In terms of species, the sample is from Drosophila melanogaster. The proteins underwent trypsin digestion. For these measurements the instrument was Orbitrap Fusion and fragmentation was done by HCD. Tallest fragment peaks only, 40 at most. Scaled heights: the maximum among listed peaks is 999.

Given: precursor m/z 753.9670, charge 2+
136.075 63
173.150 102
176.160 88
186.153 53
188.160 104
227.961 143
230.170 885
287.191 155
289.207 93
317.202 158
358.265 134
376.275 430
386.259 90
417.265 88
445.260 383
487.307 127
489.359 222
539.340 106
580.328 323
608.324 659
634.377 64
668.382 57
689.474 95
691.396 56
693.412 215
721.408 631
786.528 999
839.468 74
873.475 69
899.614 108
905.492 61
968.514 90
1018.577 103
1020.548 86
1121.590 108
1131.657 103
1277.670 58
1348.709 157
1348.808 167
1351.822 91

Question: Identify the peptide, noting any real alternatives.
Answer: [TMT6plex]-SQYLPSLLK[TMT6plex] (prob. 99%)

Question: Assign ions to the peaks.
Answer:
136.08 → imm(Y)
230.17 → tag ion
289.21 → a1
317.20 → b1
358.27 → y1-H2O
376.28 → y1
417.27 → a2
445.26 → b2
489.36 → y2
580.33 → a3
608.32 → b3
689.47 → y4
693.41 → a4
721.41 → b4
786.53 → y5
899.61 → y6
905.49 → b6
1018.58 → b7
1131.66 → b8

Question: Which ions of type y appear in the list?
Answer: y1, y2, y4, y5 and y6.